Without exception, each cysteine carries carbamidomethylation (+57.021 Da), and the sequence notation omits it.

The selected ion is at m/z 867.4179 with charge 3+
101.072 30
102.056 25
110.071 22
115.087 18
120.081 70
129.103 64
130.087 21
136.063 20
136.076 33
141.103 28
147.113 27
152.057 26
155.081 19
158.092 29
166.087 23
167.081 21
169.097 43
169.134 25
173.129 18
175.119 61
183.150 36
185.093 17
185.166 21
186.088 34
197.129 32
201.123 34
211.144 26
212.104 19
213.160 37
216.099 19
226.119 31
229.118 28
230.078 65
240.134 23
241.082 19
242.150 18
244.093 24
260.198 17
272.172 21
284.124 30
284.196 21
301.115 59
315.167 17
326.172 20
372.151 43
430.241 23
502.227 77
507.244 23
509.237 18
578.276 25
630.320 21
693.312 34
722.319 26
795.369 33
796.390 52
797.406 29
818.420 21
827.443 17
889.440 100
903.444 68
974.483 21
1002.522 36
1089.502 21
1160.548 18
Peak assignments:
| m/z | ion |
|---|---|
| 102.06 | imm(E) |
| 129.10 | y1-H2O |
| 130.09 | y1-NH3 |
| 147.11 | y1 |
| 230.08 | b2 |
| 284.12 | int. DAP |
| 301.12 | b3 |
| 315.17 | int. TVN |
| 326.17 | int. PLD |
| 372.15 | b4 |
| 507.24 | y5 |
| 578.28 | y6 |
| 693.31 | y7 |
| 903.44 | y9 |
| 974.48 | y10 |
| 1089.50 | y11 |
| 1160.55 | y12 |
Match: DNAALDLVTVNENAADAPLDASEGSK
Conf.: 90%
PTMs: none; Matched intensity: 29%; Cleavages seen: 11 of 25; Observed mass: 2599.232 Da; Order taken from the database: D1-N2, L5-A14, P18-L19, S22-S25

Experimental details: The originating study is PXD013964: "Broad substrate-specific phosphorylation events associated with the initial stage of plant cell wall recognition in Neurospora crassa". Sample source (organism): Neurospora crassa. Conditions of this sample: strain: FGSC 2489; genotype: wild type; medium: Vogel's salts, pre-grown on 2% sucrose; treatment: D-glucose; dose: 2 mM; time: 2 minute; extract: IMAC phosphopeptide enrichment. Peptides were produced with trypsin as the protease. Instrument: Q Exactive.